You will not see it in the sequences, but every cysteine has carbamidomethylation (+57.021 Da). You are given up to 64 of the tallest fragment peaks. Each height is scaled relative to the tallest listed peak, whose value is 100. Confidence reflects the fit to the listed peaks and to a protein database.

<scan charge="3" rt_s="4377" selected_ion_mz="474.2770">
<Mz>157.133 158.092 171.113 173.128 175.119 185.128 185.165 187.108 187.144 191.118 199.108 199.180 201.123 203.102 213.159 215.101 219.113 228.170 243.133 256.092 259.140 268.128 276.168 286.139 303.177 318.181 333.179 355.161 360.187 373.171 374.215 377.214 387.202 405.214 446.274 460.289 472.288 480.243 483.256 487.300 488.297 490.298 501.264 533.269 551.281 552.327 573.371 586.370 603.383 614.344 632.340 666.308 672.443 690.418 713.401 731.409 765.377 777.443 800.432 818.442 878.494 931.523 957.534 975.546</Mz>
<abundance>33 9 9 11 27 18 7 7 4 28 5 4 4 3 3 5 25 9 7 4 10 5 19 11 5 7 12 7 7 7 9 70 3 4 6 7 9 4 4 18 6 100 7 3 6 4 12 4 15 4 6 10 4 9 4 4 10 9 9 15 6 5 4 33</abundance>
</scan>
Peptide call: FAVKPTSSILTTR [high, 99%]
Molecular formula: C64H109N17O19 | Calculated monoisotopic mass: 1419.8086 Da | Precursor error: +0.4 ppm | Share of listed intensity explained: 67% | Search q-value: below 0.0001 | Measured neutral mass: 1419.809 Da
Fragment ions: 490.298 = y4, 377.214 = y3, 975.546 = y9, 191.118 = a2, 175.119 = y1, 219.113 = b2, 276.168 = y2, 818.442 = b8, 603.383 = y5, 173.128 = int(SI-28), 286.139 = int(PTS), 259.140 = y2-17, 690.418 = y6, 777.443 = y7, 158.092 = y1-17, 171.113 = int(AV), 472.288 = y4-18, 228.170 = int(VK), 800.432 = b8-18, 373.171 = int(PTSS), 318.181 = b3, 360.187 = y3-17, 446.274 = b4, 878.494 = y8, 931.523 = b9, 199.108 = int(PT), 268.128 = int(PTS-18), 957.534 = y9-18, 201.123 = int(SI), 713.401 = b7-18, 552.327 = y10^2, 731.409 = b7, 203.102 = int(TT)
Likely interfering peptide: AIVDAFKAD [z=2] - 185.128 = b2, 333.179 = y3, 480.243 = y4, 551.281 = y5, 666.308 = y6, 765.377 = y7

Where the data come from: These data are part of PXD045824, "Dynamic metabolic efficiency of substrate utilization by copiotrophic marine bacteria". The study's record names Alteromonas macleodii and Ruegeria pomeroyi DSS-3. Sample conditions: strain: DSS-3; material: cells; medium: acetate. The peptides come from proteins digested with trypsin. The instrument in this experiment was Orbitrap Fusion.